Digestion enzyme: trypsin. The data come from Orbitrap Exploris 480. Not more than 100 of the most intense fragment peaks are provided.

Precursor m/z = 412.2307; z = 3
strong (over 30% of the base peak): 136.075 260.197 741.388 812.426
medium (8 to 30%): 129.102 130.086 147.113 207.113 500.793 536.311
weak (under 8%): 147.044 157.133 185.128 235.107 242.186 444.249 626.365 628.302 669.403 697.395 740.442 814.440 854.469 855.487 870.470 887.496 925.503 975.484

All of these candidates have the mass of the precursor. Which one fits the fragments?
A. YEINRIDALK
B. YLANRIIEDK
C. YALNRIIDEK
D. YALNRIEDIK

The peptide is YALNRIEDIK (D). Matches among the b and y ions: 4 for A, 4 for B, 6 for C and 8 for D.

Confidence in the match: secure
Assignments: 129.102 y1-H2O, 130.086 y1-NH3, 136.075 immonium Y, 147.113 y1, 157.133 internal-AL-CO, 185.128 internal-AL, 207.113 a2, 235.107 b2, 242.186 y2-H2O, 260.197 y2, 444.249 y7++, 500.793 y8++, 536.311 y9++, 870.470 y7-NH3, 887.496 y7, 975.484 b8